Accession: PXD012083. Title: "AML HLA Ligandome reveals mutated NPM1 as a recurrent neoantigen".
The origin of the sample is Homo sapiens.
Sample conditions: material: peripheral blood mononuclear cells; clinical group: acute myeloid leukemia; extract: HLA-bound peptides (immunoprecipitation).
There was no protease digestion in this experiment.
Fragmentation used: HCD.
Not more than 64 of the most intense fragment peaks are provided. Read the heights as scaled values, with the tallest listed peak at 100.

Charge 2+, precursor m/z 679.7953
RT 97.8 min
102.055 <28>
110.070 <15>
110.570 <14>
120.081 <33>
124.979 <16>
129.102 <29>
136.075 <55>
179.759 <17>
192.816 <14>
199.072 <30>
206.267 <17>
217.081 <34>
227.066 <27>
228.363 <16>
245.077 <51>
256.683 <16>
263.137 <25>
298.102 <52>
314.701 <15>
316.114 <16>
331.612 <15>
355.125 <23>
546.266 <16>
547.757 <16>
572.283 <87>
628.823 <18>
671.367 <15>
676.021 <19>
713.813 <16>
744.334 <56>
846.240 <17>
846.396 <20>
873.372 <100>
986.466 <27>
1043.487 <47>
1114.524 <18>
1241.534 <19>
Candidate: EDAGLEGDFRSY
Probability: 0.99
Molecular formula: C58H83N15O23; Intensity explained: 62%; Cleavages seen: 6 of 11; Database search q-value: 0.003; Source protein: Tyrosine-protein kinase Fgr (FGR, P09769); Location: 17-28; Species: Homo sapiens; Residues whose order the peaks leave open: E1-D2, G7-D8, F9-Y12
Peak labels: 572.28 = y4; 744.33 = y6 +GD; 873.37 = y7 +E; 986.47 = y8 +L; 1043.49 = y9 +G; 1114.52 = y10 +A; 245.08 = b2 +ED; 316.11 = b3 +A; 227.07 = b2-H2O; 298.10 = b3-H2O; 355.13 = b4-H2O; 102.06 = a1; 217.08 = a2; 120.08 = imm. F; 136.08 = imm. Y